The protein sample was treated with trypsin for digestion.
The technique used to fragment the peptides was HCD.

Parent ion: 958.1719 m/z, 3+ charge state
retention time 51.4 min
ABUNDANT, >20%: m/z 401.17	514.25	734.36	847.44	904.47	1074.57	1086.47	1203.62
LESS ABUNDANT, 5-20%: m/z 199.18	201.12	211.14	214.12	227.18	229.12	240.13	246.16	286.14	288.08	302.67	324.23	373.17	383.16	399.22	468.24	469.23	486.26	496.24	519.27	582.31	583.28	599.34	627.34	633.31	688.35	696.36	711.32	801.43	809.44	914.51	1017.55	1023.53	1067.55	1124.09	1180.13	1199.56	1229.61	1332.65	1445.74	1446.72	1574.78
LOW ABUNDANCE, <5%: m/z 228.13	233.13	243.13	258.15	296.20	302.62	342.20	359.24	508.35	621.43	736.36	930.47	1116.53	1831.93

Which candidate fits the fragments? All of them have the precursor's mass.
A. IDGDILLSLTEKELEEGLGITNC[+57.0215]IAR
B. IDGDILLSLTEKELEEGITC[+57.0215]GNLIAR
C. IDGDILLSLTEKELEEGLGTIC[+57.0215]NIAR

A
Tally of matched b and y ions: 21 for A, 17 for B and 19 for C.

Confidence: very high, 99%
Peak annotations:
199.18 internal-IL-CO
201.12 a2
227.18 internal-IL
228.13 internal-GLG
229.12 b2
243.13 internal-EL
246.16 y2
258.15 a3
286.14 b3
288.08 internal-DGD
342.20 internal-DIL
359.24 y3
373.17 a4
383.16 b4-H2O
399.22 internal-GDIL
401.17 b4
486.26 a5
496.24 b5-H2O
514.25 b5
519.27 y4
599.34 a6
627.34 b6
633.31 y5
734.36 y6
809.44 b8-H2O
847.44 y7
904.47 y8
1017.55 y9
1023.53 y18 2+
1074.57 y10
1180.13 y21 2+
1203.62 y11
1332.65 y12
1445.74 y13
1574.78 y14
1831.93 y16